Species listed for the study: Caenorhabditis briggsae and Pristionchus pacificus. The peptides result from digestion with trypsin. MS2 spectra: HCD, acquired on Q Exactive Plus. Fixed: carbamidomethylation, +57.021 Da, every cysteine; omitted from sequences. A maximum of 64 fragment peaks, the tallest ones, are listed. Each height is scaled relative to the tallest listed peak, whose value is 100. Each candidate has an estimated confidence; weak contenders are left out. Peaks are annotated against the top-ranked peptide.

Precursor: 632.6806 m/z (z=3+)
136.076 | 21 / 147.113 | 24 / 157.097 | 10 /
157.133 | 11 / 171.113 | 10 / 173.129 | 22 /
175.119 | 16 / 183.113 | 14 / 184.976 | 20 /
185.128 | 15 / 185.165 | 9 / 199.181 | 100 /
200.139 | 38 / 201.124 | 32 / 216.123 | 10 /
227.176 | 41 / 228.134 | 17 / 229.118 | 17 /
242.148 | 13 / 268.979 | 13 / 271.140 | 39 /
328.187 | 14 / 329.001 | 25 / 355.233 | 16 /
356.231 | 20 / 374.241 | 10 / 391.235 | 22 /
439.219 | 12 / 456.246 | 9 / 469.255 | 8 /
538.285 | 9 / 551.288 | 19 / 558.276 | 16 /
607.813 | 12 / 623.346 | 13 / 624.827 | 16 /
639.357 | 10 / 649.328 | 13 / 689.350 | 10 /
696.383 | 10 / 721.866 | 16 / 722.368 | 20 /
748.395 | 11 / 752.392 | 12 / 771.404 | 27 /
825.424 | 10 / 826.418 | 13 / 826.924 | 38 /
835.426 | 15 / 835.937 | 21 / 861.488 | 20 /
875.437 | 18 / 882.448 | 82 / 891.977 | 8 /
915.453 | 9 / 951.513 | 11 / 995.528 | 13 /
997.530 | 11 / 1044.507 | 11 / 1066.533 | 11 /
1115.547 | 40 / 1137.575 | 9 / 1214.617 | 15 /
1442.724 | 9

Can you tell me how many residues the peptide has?
Number of residues: 16.

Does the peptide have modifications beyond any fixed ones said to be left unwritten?
No.

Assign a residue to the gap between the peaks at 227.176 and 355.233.
They sit 128.057 apart, and that matches glutamine (Q) (residue mass 128.059).

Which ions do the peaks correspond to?
147.11 = y1, 374.24 = y3, 639.36 = y5, 915.45 = y7, 1044.51 = y8, 1115.55 = y9, 558.28 = y9^2, 1214.62 = y10, 607.81 = y10^2, 1442.72 = y12, 721.87 = y12^2, 771.40 = y13^2, 835.43 = y14^2, 891.98 = y15^2, 227.18 = b2, 355.23 = b3, 356.23 = y3-H2O, 826.42 = y14-H2O^2, 826.92 = y14-NH3^2, 689.35 = b12-NH3^2, 199.18 = a2, 328.19 = int. VDL, 456.25 = int. IQVD, 722.37 = y12^2 M+1

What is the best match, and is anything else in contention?
IIQVDLVAEEFHQNIK
How sure: 99%

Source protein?
2-hydroxyacyl-CoA lyase (WBGene00102362, A0A8R1YE10, Pristionchus pacificus), residues 290 to 305.

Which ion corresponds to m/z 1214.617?
The ion y10 gives the peak at m/z 1214.617; it corresponds to the last 10 residues (VAEEFHQNIK), charge 1+.

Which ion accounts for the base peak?
Identity of m/z 199.181: a2 - the first 2 residues (II), charge 1+, minus CO.

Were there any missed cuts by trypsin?
None were missed.